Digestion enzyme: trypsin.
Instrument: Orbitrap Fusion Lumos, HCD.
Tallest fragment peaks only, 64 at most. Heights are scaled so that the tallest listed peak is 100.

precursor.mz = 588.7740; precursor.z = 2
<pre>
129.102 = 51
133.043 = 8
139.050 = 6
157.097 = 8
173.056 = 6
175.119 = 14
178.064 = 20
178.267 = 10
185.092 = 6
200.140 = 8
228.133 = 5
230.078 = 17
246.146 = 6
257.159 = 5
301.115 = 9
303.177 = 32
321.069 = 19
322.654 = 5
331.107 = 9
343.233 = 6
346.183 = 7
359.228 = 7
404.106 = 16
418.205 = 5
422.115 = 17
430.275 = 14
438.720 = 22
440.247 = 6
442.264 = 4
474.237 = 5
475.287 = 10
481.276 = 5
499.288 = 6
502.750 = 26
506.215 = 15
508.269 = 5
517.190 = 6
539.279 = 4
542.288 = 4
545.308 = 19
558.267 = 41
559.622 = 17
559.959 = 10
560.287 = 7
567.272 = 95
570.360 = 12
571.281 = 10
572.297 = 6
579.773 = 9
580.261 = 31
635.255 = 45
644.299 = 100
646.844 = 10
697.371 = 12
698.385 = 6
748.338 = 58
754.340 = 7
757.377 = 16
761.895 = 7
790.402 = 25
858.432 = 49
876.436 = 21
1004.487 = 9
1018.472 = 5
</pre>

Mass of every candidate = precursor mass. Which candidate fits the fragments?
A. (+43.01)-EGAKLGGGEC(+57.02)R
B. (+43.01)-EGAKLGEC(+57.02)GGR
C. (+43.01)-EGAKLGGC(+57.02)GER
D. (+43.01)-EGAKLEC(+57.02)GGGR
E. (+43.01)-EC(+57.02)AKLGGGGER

Best fit: D
Matching b and y ions: 12 for A, 12 for B, 12 for C, 14 for D and 5 for E.

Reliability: 90%
Assigned peaks: 133.043 immonium C(cam), 173.056 b1, 175.119 y1, 230.078 b2, 257.159 GAK internal, 301.115 b3, 346.183 y4, 438.720 y8 2+, 442.264 AKLE internal, 474.237 y9 2+, 502.750 y10 2+, 506.215 y5, 542.288 b5, 579.773 p-H2O 2+, 580.261 p-NH3 2+, 635.255 y6, 748.338 y7, 858.432 y8-H2O, 876.436 y8, 1004.487 y10